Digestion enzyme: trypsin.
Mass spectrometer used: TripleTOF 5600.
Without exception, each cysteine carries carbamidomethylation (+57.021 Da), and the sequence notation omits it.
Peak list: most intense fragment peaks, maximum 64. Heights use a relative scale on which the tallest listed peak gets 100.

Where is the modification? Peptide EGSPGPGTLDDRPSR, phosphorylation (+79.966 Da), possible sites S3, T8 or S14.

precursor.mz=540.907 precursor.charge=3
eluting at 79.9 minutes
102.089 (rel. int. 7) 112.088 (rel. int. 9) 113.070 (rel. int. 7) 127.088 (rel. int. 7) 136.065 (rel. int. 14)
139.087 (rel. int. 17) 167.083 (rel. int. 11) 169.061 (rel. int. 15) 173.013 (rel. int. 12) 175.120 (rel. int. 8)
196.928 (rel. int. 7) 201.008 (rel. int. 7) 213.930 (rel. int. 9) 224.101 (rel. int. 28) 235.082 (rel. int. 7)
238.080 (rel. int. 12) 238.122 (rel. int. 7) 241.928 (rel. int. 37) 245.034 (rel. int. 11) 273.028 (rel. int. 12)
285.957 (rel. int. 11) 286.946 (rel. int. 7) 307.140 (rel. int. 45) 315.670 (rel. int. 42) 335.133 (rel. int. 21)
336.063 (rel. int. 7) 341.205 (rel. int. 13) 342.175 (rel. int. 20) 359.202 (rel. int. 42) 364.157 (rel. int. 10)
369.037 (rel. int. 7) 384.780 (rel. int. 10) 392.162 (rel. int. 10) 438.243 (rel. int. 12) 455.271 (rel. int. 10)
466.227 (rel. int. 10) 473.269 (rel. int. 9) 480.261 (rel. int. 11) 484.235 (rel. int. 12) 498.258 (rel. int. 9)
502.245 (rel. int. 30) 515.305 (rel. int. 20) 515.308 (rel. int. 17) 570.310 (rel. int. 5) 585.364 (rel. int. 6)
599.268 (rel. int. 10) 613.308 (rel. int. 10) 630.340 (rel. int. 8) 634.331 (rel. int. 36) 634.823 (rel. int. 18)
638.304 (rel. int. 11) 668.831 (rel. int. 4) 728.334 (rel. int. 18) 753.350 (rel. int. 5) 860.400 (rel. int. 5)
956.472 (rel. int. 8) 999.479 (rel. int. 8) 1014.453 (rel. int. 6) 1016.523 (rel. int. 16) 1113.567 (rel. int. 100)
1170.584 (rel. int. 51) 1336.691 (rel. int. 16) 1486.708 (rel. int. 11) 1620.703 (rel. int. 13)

ion(s): y12(2+) at 634.331, y10 at 1113.567 and y11 at 1170.584 | fits: S3 | does not fit: T8. The observation of y3 at 359.202, y10 at 1113.567 and y11 at 1170.584 is consistent with S3 and inconsistent with S14. The modification is on S3: EGS[+79.9663]PGPGTLDDRPSR.

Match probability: 99%
Peak annotations: 112.088: imm(R-NH3), 169.061: b2-H2O, 175.120: y1, 315.670: y5(2+), 336.063: b3-H2O, 342.175: y3-NH3, 359.202: y3, 515.305: y4, 599.268: internal-PGTLDD, 613.308: y5-NH3, 630.340: y5, 634.331: y12(2+), 668.831: y13-H3PO4(2+), 728.334: y6-NH3, 999.479: y9-NH3, 1016.523: y9, 1113.567: y10, 1170.584: y11, 1620.703: precursor